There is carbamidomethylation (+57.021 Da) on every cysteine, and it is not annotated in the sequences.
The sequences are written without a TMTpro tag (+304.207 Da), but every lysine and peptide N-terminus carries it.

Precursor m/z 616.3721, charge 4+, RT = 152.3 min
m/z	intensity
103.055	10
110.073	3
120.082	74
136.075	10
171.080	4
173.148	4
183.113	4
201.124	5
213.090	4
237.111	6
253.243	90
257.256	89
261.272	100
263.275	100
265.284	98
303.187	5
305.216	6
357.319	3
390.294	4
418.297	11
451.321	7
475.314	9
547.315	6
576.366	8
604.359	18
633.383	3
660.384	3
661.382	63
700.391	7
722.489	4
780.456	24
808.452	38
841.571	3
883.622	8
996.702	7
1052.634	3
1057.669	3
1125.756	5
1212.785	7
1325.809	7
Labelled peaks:
| m/z | ion |
|---|---|
| 451.321 | y1+ |
| 883.622 | y2+ |
| 996.702 | y3+ |
| 1125.756 | y4+ |
| 1212.785 | y5+ |
| 418.297 | b1+ |
| 475.314 | b2+ |
| 604.359 | b3+ |
| 661.382 | b4+ |
| 808.452 | b5+ |
| 576.366 | a3+ |
| 780.456 | a5+ |
| 120.082 | imm F |
| 305.216 | intact tag |
Rank 1: IGEGFLTDLSELKK
How sure: 0.99
Theoretical neutral mass: 2461.4614 Da; Matched intensity: 33%; Cleavages seen: 10 of 13; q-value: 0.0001; Neutral mass: 2461.459 Da; Order taken from the database: L6-L9

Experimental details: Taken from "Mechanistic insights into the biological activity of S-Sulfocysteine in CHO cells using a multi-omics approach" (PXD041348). Sample species: Cricetulus griseus. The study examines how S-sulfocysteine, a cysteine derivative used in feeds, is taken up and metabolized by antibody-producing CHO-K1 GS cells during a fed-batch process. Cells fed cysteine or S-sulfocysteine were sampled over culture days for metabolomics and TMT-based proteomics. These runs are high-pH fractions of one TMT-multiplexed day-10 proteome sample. Conditions of this sample: run type: fraction series; strain: CHO-K1 GS; material: cells; extract: tryptic peptides, high pH reversed-phase fraction; fraction: fraction 4. The proteins had been digested by trypsin. Measurements were performed with timsTOF Pro as the instrument.